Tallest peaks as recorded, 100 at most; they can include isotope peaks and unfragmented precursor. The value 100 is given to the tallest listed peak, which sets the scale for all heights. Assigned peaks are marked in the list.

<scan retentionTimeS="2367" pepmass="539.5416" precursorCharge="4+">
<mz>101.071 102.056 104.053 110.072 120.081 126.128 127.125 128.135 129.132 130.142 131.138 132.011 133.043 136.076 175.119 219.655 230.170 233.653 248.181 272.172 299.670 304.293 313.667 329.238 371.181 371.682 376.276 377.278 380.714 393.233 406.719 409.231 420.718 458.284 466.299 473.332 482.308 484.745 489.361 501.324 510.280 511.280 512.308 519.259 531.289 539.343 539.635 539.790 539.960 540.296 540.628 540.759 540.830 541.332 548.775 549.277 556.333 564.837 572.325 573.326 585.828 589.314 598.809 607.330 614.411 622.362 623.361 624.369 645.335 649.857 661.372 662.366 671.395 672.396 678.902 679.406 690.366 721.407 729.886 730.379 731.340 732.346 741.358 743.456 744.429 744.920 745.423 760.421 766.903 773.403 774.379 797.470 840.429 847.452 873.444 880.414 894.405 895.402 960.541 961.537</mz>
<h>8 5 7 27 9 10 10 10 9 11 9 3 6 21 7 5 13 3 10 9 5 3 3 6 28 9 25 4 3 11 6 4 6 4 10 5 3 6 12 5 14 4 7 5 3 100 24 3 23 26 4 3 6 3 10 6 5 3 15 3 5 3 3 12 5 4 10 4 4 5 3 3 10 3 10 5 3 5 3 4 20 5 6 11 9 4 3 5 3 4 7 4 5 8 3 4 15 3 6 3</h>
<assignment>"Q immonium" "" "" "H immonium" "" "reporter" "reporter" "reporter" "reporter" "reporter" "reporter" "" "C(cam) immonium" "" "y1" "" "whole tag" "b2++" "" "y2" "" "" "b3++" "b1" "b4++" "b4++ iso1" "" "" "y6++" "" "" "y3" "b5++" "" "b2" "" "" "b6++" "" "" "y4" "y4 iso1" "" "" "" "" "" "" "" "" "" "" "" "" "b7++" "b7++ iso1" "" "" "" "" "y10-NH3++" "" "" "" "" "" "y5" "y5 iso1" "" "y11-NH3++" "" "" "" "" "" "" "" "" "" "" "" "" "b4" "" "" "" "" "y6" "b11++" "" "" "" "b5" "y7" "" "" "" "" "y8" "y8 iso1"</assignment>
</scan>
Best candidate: [TMT6plex]-VHC[Carbamidomethyl]DVQQVLSHLTHPR, very high
Modified residues: a TMT 6/10/11-plex tag on the N-terminus and carbamidomethylation on C3
Elemental formula: C90[13C]4H152N29[15N]O26S
Backbone bonds with an ion: 15 of 15
Protein: Tubulin tyrosine ligase like 12 (Ttll12, D4A1Q9)
Protein positions: 351-366
Protein's organism: Rattus norvegicus

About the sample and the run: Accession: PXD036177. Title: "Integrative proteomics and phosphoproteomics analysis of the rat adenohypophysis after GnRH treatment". Source species: Rattus norvegicus. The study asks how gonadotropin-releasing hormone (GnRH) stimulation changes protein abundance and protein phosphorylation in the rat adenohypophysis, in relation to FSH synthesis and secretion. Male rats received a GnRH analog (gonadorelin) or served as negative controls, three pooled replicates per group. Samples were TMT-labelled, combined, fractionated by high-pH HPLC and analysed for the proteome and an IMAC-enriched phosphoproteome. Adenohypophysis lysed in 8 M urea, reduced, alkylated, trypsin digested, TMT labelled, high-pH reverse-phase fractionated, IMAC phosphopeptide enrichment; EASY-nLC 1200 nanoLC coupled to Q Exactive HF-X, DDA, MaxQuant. Conditions of this sample: material: adenohypophysis; multiplexed conditions: negative control and GnRH (gonadorelin) treated. Protease used: trypsin. Precursor fragmentation: HCD.